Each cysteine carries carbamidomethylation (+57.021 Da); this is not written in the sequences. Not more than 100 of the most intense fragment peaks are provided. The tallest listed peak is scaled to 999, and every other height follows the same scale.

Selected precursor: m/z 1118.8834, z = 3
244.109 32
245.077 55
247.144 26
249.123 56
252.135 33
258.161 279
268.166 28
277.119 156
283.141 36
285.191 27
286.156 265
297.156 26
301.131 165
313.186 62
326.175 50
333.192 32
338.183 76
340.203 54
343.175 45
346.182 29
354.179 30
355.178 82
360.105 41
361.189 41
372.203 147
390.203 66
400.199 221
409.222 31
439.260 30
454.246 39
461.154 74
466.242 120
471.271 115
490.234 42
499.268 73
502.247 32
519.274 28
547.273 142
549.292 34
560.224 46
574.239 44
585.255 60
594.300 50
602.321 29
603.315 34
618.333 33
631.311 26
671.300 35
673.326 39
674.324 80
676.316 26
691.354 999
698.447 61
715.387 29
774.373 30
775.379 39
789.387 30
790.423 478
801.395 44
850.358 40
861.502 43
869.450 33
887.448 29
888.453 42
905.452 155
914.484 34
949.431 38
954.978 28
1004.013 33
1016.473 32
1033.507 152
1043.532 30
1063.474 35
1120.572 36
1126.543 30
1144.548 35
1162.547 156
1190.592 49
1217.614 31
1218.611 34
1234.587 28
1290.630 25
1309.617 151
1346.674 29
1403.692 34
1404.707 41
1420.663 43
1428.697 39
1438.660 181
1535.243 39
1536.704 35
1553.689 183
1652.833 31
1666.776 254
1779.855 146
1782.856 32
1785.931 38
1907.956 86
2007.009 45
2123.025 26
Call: VWGGVFELTDEDVKILDEFEQDVPQGAYR [almost certain]
Matched intensity: 73%; Backbone bonds with an ion: 22 of 28; Precursor neutral mass: 3353.628 Da
Ions assigned:
691.354,y6+
790.423,y7+
258.161,a2+
286.156,b2+
1666.776,y14+
400.199,b4+
1553.689,y13+
1438.660,y12+
301.131,WGG internal
1162.547,y10+
277.119,FE internal
905.452,y8+
1033.507,y9+
1309.617,y11+
372.203,a4+
1779.855,y15+
466.242,y4+
471.271,a5+
1907.956,y16+
674.324,y6-NH3+
338.183,y2+
461.154,TDED internal
499.268,b5+
390.203,FEL internal
249.123,FE-CO internal
245.077,DE internal
594.300,y5+
2007.009,y17+
343.175,b3+
1420.663,y12-H2O+
888.453,b8+
361.189,GGVF internal
360.105,DED internal
1535.243,y27++
1428.697,y24++
775.379,b7+
283.141,PQG internal
1144.548,y10-H2O+
1004.013,y17++
244.109,WG internal
1016.473,y9-NH3+
409.222,y3+
354.179,PQGA internal
887.448,y8-H2O+
346.182,y6++
247.144,VF internal
1290.630,y22++

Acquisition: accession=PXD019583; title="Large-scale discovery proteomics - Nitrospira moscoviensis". Sample species: Nitrospira moscoviensis. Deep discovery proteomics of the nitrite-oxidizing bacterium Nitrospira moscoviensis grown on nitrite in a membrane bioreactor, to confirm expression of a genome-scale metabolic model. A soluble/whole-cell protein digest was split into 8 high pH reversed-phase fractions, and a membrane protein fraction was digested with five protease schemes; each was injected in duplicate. Sample conditions: strain: M-1; genome: NZ_CP011801.1; material: cells; medium: NOB mineral salts medium with nitrite; setting: membrane bioreactor, steady state; extract: membrane protein fraction (DDM solubilised). The protease used was trypsin. The data come from Q Exactive.